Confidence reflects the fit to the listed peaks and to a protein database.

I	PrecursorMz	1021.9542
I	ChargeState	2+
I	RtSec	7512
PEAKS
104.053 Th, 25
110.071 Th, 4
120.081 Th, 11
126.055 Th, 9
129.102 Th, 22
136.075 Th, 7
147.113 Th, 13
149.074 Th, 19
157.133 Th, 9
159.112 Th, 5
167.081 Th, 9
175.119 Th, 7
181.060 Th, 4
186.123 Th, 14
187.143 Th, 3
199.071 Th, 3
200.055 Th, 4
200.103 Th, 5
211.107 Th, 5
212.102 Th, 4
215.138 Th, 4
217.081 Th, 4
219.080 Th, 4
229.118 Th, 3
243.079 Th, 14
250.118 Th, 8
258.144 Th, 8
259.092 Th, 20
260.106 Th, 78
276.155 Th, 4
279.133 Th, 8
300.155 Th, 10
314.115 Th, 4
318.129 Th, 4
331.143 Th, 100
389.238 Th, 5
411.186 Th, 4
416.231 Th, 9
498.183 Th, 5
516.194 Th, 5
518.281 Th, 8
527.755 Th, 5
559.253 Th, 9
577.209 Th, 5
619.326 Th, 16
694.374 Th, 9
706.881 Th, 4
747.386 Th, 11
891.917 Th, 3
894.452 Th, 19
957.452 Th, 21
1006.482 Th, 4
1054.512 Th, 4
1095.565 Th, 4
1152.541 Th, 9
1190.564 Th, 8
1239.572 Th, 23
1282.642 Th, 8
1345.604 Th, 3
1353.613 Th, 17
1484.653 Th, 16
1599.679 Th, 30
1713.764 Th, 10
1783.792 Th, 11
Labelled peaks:
147.113  y1 +K
276.155  y2 +E
389.238  y3 +L
518.281  y4 +E
619.326  y5 +T
747.386  y6 +Q
894.452  y7 +F
1152.541  y9 +T[+27.9949]E
1239.572  y10 +S
1353.613  y11 +N
1484.653  y12 +M
1599.679  y13 +D
1783.792  y15 +AI
260.106  b2 +MQ
331.143  b3 +A
559.253  b5 +ID
129.102  y1-H2O
258.144  y2-H2O
243.079  b2-NH3
314.115  b3-NH3
199.071  int ST[+27.9949]-H2O
200.103  int QA
217.081  int ST[+27.9949]
229.118  int ID
259.092  int T[+27.9949]E
300.155  int AID
104.053  Imm-M
120.081  Imm-F
Potential peptides:
  MQAIDMNST[+27.9949]EFQTELEK (0.85)
PTMs: formylation on T9
Molecular formula: C85H135N21O33S2
Intensity explained: 67%
Neutral mass: 2041.894 Da
Order not shown by the fragments: M1-Q2, T9-E10

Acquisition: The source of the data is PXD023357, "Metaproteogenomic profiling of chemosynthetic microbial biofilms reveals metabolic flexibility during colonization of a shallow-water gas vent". Sample conditions: organism: microbial mat metagenome (Epsilon- and Gammaproteobacteria); material: filamentous microbial biofilm; setting: shallow-water marine gas vent, about 3 m depth; extract: total protein, Laemmli buffer and urea, in-gel trypsin digest; method: label-free nanoLC-MS/MS, C18, Q Exactive HF, data-dependent acquisition. The proteins underwent trypsin digestion.